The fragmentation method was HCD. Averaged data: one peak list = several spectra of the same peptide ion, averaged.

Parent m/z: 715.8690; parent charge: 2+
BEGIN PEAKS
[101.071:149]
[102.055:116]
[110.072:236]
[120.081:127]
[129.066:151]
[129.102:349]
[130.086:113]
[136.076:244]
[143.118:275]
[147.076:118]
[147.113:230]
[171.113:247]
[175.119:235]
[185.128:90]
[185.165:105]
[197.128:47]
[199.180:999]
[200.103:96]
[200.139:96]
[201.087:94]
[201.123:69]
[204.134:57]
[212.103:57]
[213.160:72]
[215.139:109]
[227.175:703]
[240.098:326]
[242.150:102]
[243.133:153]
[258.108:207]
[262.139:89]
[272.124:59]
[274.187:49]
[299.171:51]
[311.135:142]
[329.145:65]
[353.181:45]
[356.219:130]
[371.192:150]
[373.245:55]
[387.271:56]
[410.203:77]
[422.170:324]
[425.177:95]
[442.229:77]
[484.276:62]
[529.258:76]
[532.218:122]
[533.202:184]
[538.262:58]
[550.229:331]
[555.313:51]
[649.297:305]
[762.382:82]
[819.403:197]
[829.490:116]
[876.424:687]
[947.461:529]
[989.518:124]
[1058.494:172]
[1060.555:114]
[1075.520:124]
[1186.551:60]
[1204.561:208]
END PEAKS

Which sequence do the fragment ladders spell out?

The precursor ion at m/z 715.8690 carries charge 2+, so its neutral mass is 1429.723 Da.

y-ion ladder, read starting at the C-terminus, from H2O plus a proton (19.018):
y1 147.113: +128.095 = K
y2 262.139: +115.026 = D
y ion 422.170: +160.031 = a gap, perhaps C + G
y ion 550.229: +128.059 = Q
y ion 649.297: +99.068 = V
y ion 762.382: +113.085 = L/I
y ion 819.403: +57.021 = G
y ion 876.424: +57.021 = G
y ion 947.461: +71.037 = A
y ion 1075.520: +128.059 = Q
y ion 1204.561: +129.041 = E
Step from the final y ion to the whole peptide (MH+): 226.17 = tentatively L/I + L/I

b series, reading in from the N-terminus, initial value a proton (1.007):
b2 227.175: +226.168 = tentatively L/I + L/I
b3 356.219: +129.044 = E
b4 484.276: +128.057 = Q
b5 555.313: +71.037 = A

What the steps support is {226.168}EQAGGLVQ{160.031}DK; they leave the rest open. L stands for leucine or isoleucine, which have the same mass.

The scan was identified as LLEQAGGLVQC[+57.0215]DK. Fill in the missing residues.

LL weighs 226.168, for the gap of 226.168.
C[+57.0215] weighs 160.031, for the gap of 160.031.
Its calculated mass is 1429.724 Da, and the precursor gives 1429.723.

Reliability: 0.99
Identified fragments: 147.113 y1, 262.139 y2, 422.170 y3, 550.229 y4, 649.297 y5, 762.382 y6, 819.403 y7, 410.203 y7^2+, 876.424 y8, 947.461 y9, 1075.520 y10, 538.262 y10^2+, 1204.561 y11, 227.175 b2, 356.219 b3, 484.276 b4, 555.313 b5, 129.102 y1-18, 130.086 y1-17, 532.218 y4-18, 533.202 y4-17, 1058.494 y10-17, 529.258 y10-18^2+, 1186.551 y11-18, 199.180 a2, 129.066 internal AG, 143.118 internal GL-28, 171.113 internal GL, 185.165 internal LV-28, 200.103 internal QA, 213.160 internal LV, 215.139 internal LE-28, 240.098 internal EQ-18, 243.133 internal LE, 258.108 internal EQ, 299.171 internal AGGL, 311.135 internal EQA-18, 329.145 internal EQA, 353.181 internal LEQ-18, 371.192 internal LEQ, 442.229 internal LEQA, 101.071 immonium Q, 102.055 immonium E